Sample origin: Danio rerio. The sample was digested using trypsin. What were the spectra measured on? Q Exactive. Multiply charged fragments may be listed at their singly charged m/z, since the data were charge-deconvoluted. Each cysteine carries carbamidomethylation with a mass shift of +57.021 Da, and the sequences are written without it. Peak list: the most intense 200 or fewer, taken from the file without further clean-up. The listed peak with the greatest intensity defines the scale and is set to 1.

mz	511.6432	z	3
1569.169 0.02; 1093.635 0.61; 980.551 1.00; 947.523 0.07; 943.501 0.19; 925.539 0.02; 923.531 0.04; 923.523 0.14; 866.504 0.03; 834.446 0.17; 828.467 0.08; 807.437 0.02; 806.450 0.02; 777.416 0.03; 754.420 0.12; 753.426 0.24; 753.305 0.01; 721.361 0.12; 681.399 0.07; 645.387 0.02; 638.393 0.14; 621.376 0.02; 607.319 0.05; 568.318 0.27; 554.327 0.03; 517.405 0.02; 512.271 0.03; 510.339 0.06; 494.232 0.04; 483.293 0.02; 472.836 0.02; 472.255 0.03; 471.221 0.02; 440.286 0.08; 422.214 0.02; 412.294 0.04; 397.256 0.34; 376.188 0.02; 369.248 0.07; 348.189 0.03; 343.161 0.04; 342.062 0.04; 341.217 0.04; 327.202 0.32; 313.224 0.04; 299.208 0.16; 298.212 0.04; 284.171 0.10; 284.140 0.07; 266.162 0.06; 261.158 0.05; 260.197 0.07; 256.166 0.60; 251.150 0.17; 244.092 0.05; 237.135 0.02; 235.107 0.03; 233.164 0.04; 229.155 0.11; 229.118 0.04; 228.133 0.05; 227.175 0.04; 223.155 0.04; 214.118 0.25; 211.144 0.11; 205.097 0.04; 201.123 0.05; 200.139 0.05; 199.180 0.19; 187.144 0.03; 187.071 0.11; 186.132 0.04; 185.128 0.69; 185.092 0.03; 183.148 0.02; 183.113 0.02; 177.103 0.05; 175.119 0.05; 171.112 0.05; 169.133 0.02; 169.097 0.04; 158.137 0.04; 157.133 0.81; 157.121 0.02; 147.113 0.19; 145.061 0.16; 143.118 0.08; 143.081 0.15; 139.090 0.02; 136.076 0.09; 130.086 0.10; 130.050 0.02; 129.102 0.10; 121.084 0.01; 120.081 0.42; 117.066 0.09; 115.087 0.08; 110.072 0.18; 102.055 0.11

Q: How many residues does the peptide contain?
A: Number of residues: 15.

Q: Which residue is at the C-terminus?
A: K = lysine.

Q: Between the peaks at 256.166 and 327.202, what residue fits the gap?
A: The peaks are 71.036 apart, matching alanine (A) with residue mass 71.037.

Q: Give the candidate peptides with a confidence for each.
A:
1. LAAAILGGIDQIHIK	almost certain, 99%

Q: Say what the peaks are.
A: imm H at 110.07, int. AA-CO at 115.09, y1-H2O at 129.10, y1-NH3 at 130.09, int. AA at 143.08, int. LG-CO at 143.12, y1 at 147.11, a2 at 157.13, a2 iso1 at 158.14, int. LG at 171.11, b2 at 185.13, b2 iso1 at 186.13, int. IL-CO at 199.18, int. ID-CO at 201.12, int. AAA at 214.12, int. IH-CO at 223.16, int. IL at 227.18, int. LGG at 228.13, int. ID at 229.12, int. DQ at 244.09, int. IH at 251.15, b3 at 256.17, y2 at 260.20, int. AIL at 298.21, a4 at 299.21, b4 at 327.20, int. ILGG at 341.22, int. GGID at 343.16, int. AAIL at 369.25, y3 at 397.26, a5 at 412.29, b5 at 440.29, int. DQIH at 494.23, y5-NH3 at 621.38, y5 at 638.39, y6 at 753.43, y7 at 866.50, y8 at 923.53, y9 at 980.55, y10 at 1093.64

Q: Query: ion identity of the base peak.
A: The peak at m/z 980.551 comes from y9, that is, the last 9 residues (GGIDQIHIK), charge 1+.

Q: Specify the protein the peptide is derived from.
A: rRNA 2'-O-methyltransferase fibrillarin (fbl, Q7ZTZ4), residues 140 to 154.

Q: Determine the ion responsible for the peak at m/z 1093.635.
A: Ion y10 is the peak at m/z 1093.635: the last 10 residues (LGGIDQIHIK), charge 1+.